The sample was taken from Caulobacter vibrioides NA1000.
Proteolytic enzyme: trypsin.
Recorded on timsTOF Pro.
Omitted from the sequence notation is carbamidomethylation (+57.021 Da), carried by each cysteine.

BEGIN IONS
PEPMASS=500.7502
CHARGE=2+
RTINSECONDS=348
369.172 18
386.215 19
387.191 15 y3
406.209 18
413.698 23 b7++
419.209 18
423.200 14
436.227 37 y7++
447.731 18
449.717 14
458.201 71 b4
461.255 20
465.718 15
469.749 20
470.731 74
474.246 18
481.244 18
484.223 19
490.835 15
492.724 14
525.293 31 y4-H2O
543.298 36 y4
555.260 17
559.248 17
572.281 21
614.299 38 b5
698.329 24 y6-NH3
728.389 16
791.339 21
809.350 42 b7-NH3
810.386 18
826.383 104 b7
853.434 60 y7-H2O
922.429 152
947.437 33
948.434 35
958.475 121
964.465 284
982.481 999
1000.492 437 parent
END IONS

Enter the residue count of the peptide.
Peptide length = 8 residues.

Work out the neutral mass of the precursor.
999.486 Da, the result of (m/z minus 1.00728) times 2.

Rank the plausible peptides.
ERGDRPDR 0.95

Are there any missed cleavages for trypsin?
1 skipped, after R2.

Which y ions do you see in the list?
y3, y4 and y7.

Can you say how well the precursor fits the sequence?
The calculated m/z is 500.7496, so the error is +1.2 ppm.